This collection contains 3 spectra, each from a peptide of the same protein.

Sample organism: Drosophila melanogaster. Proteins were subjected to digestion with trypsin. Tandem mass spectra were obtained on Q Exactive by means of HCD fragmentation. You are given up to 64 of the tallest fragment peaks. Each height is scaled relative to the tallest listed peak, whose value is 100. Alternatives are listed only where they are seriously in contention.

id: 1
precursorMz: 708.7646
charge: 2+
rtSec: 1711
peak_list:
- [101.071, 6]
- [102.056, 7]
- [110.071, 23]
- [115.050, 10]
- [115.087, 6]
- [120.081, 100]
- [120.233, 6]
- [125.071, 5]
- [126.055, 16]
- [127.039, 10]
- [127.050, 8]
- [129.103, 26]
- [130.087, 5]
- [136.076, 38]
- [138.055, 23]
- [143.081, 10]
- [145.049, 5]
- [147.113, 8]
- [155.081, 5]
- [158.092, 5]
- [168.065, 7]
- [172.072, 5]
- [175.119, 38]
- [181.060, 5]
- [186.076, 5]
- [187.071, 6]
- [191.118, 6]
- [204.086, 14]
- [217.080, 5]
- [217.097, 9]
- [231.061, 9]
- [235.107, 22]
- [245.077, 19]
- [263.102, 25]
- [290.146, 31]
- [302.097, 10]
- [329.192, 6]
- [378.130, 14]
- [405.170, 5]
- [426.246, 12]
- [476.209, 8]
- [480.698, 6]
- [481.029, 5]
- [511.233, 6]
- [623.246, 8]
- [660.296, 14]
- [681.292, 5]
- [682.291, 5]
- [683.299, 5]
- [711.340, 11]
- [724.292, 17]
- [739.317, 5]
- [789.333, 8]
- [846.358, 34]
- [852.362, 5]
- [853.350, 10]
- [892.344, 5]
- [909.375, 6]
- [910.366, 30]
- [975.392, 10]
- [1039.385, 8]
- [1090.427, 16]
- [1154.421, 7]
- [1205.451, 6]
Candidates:
1. FDDEGETM[Oxidation]ADDR, probability 99%
Identified fragments:
175.12 → y1+
290.15 → y2+
405.17 → y3+
476.21 → y4+
623.25 → y5+
724.29 → y6+
910.37 → y8+
1039.39 → y9+
1154.42 → y10+
263.10 → b2+
378.13 → b3+
158.09 → y1-NH3+
660.30 → y6-CH4SO+
789.33 → y7-CH4SO+
846.36 → y8-CH4SO+
892.34 → y8-H2O+
1090.43 → y10-CH4SO+
1205.45 → y11-CH4SO+
235.11 → a2+
187.07 → internal-EG
217.08 → internal-DE-CO
231.06 → internal-DD
245.08 → internal-DE
302.10 → internal-DEG
102.06 → Imm-E
120.08 → Imm-F

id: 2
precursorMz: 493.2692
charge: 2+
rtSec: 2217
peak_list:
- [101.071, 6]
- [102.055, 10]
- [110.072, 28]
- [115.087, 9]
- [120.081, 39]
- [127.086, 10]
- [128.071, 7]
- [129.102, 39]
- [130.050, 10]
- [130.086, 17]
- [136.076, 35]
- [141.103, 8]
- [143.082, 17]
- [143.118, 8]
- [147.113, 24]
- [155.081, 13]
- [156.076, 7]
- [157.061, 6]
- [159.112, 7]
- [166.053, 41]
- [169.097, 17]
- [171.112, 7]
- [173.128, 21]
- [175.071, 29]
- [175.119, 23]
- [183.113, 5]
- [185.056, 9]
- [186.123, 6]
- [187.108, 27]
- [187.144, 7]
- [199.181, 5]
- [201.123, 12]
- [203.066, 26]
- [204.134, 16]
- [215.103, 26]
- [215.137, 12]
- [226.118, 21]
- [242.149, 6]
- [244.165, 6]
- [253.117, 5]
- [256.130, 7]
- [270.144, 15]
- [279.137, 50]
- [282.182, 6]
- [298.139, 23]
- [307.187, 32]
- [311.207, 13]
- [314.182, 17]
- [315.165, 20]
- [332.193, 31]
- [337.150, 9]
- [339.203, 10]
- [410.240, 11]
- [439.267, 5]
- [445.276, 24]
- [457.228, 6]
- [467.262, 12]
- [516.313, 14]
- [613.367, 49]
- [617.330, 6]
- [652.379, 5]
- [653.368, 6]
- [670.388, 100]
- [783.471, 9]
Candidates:
1. DSIGPALQGK, probability 99%
Identified fragments:
147.11 → y1+
204.13 → y2+
332.19 → y3+
445.28 → y4+
516.31 → y5+
613.37 → y6+
307.19 → y6++
670.39 → y7+
783.47 → y8+
203.07 → b2+
129.10 → y1-H2O+
130.09 → y1-NH3+
186.12 → y2-H2O+
187.11 → y2-NH3+
314.18 → y3-H2O+
315.17 → y3-NH3+
185.06 → b2-H2O+
298.14 → b3-H2O+
175.07 → a2+
127.09 → internal-GP-CO
141.10 → internal-PA-CO
143.12 → internal-IG-CO
155.08 → internal-GP
169.10 → internal-PA
171.11 → internal-IG
173.13 → internal-SI-CO
183.11 → internal-SI-H2O
201.12 → internal-SI
226.12 → internal-GPA
242.15 → internal-LQ
282.18 → internal-PAL
339.20 → internal-IGPA
410.24 → internal-PALQ
467.26 → internal-PALQG
101.07 → Imm-Q

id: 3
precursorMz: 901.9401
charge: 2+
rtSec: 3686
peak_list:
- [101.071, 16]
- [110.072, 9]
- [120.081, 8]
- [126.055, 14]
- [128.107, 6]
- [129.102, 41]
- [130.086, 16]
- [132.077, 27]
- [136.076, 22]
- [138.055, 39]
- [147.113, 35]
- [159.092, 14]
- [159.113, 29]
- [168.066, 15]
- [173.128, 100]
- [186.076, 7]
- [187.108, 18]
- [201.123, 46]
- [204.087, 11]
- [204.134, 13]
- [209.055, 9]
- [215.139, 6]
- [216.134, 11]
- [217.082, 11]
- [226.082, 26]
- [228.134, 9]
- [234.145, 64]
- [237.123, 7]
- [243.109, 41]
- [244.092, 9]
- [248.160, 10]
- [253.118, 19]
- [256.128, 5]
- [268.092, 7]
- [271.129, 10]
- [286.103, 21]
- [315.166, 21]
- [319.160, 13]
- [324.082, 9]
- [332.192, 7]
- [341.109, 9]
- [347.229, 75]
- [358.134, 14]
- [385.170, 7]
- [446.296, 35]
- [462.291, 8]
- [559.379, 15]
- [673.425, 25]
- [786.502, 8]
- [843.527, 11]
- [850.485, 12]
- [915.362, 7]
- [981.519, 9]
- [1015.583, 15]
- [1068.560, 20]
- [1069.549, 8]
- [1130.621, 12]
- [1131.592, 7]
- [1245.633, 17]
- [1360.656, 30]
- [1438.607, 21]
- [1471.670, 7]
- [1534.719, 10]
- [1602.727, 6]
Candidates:
1. TVNQDDDDGGINLVLSK, probability 99%
Identified fragments:
147.11 → y1+
234.15 → y2+
347.23 → y3+
446.30 → y4+
559.38 → y5+
673.43 → y6+
786.50 → y7+
843.53 → y8+
1015.58 → y10+
1245.63 → y12+
1360.66 → y13+
201.12 → b2+
315.17 → b3+
129.10 → y1-H2O+
130.09 → y1-NH3+
216.13 → y2-H2O+
173.13 → a2+
228.13 → internal-IN
243.11 → internal-NQ
244.09 → internal-QD
358.13 → internal-NQD
101.07 → Imm-Q

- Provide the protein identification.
  ATP-dependent RNA helicase (cg5800, Q9VX34).

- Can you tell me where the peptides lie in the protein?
  DSIGPALQGK (101-110), FDDEGETMADDR (647-658), TVNQDDDDGGINLVLSK (670-686).

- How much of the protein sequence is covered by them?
  5%, that is 39 of 826 residues.